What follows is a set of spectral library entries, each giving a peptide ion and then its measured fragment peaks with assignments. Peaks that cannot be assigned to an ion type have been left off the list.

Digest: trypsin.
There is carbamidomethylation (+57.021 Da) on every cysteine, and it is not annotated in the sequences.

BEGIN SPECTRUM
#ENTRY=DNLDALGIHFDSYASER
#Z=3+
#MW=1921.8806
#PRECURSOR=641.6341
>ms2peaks
136.076;408 Imm-Y
175.119;212 y1
202.083;104 a2
212.067;179 b2-H2O
213.051;100 b2-NH3
230.077;999 b2
242.150;176 int. ALG
300.155;204 int. LDA
343.160;60 b3
357.176;179 int. DALG
391.196;157 y3
441.161;78 b4-NH3
712.323;330 y6
827.354;272 y7
974.425;712 y8
1111.472;462 y9
1281.596;185 y11
END SPECTRUM
Estimated confidence: 0.99

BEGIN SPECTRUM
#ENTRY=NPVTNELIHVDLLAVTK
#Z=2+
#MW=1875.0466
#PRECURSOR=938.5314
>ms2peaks
129.102;417 y1-H2O
130.086;62 y1-NH3
147.112;301 y1
184.108;206 a2
195.076;260 b2-NH3
201.124;89 int. VT
212.103;553 b2
230.150;154 y2-H2O
248.161;889 y2
293.161;404 b3-H2O
294.144;838 b3-NH3
298.176;91 int. PVT
311.171;999 b3
345.140;197 int. TNE
347.228;300 y3
394.209;216 b4-H2O
395.197;191 b4-NH3
412.221;292 b4
418.266;443 y4
458.223;147 int. TNEL
465.242;142 int. IHVD
531.349;79 y5
541.263;73 int. PVTNE
638.278;186 b6-NH3
644.435;238 y6
655.303;304 b6
751.359;139 b7-NH3
759.460;306 y7
768.391;197 b7
858.529;246 y8
995.585;753 y9
1018.527;168 b9
1108.669;331 y10
1109.682;345 y10+i
1117.587;135 b10
1221.742;193 y11
1222.753;245 y11+i
1232.630;72 b11
1345.716;178 b12
1350.802;158 y12
1458.803;156 b13
1464.839;242 y13
1529.838;180 b14
1530.848;184 b14+i
1548.868;70 y14-NH3
1565.895;603 y14
END SPECTRUM
Estimated confidence: 0.99

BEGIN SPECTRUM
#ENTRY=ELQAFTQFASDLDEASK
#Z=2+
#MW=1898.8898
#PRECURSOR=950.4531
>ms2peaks
147.112;62 y1
200.103;85 int. QA
215.139;320 a2
219.114;74 int. AF
225.124;165 b2-H2O
234.146;62 y2
242.150;130 int. LQ
243.134;133 b2
305.182;71 y3
353.182;999 b3-H2O
371.191;368 b3
424.218;397 b4-H2O
434.226;140 y4
442.230;138 b4
549.252;142 y5
662.335;236 y6
777.369;207 y7
864.396;427 y8
935.432;300 y9
1082.502;403 y10
1311.610;440 y12
1458.666;153 y13
1459.681;268 y13+i
1529.711;110 y14
END SPECTRUM
Estimated confidence: 0.99

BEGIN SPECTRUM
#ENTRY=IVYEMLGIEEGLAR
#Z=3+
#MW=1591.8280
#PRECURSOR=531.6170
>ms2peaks
136.076;495 Imm-Y
143.118;312 int. LG-CO
158.092;52 y1-NH3
171.113;149 int. LG
175.119;376 y1
185.165;472 a2
213.160;249 b2
217.137;48 int. ML-CO
229.130;109 y2-NH3
235.144;40 int. VY-CO
241.083;192 int. EE-H2O
243.134;39 int. IE
245.133;32 int. ML
246.156;424 y2
259.092;42 int. EE
261.090;36 int. EM
263.139;56 int. VY
265.118;160 int. YE-CO
282.145;29 int. GIE-H2O
293.113;440 int. YE
300.153;40 int. GIE
302.153;29 int. MLG
359.240;134 y3
374.176;35 int. EML
392.180;103 int. VYE
399.233;50 y4-NH3
416.262;899 y4
424.155;186 int. YEM
477.274;26 a4
505.266;156 b4
527.294;94 y5-H2O
537.246;31 int. YEML
545.304;866 y5
636.307;85 b5
656.337;245 y6-H2O
674.347;999 y6
778.422;34 a7
787.435;96 y7
806.411;104 b7
844.454;379 y8
957.538;136 y9
1088.583;119 y10
END SPECTRUM
Estimated confidence: 0.99